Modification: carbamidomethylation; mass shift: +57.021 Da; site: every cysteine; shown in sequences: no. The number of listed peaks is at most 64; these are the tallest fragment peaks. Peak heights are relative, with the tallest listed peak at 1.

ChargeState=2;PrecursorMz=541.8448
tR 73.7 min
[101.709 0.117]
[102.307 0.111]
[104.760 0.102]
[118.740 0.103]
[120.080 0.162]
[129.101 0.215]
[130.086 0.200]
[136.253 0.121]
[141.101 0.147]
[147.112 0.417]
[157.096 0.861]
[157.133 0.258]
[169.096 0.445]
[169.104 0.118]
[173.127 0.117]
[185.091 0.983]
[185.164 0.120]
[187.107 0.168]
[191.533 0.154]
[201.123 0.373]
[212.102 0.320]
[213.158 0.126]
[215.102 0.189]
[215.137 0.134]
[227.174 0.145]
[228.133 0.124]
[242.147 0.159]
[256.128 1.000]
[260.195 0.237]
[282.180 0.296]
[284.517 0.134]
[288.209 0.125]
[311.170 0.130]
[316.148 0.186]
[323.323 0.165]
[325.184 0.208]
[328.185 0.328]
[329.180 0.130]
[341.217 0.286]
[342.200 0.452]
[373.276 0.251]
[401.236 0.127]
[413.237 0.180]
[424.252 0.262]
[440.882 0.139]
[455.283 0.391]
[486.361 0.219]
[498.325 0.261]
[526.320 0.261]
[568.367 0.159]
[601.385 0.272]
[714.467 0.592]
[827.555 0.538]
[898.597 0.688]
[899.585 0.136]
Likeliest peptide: SPAILDILLK (99%)
PTMs: none; Calculated monoisotopic mass: 1081.6747 Da; Share of listed intensity explained: 61%; Cleavages seen: 9 of 9; Source protein: Calcium-binding protein 39-like (LOC116294103, A0A6P8HMB5); Protein positions: 287-296; Residues whose order the peaks leave open: none
Annotated peaks:
m/z 129.10: y1-H2O+
m/z 130.09: y1-NH3+
m/z 141.10: int. PA-CO
m/z 147.11: y1+
m/z 157.10: a2+
m/z 169.10: int. PA
m/z 185.09: b2+
m/z 227.17: int. IL
m/z 228.13: a3+
m/z 256.13: b3+
m/z 260.20: y2+
m/z 282.18: int. PAI
m/z 342.20: int. ILD
m/z 373.28: y3+
m/z 413.24: int. AILD
m/z 455.28: int. ILDI
m/z 486.36: y4+
m/z 498.33: y9++
m/z 601.39: y5+
m/z 714.47: y6+
m/z 827.56: y7+
m/z 898.60: y8+

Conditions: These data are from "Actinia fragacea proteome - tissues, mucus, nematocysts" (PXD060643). The sample material stems from Actinia fragacea. Sample conditions: extract: SDT buffer protein extract, trypsin digest. enzyme=trypsin. The experiment used Q Exactive HF as its mass spectrometer.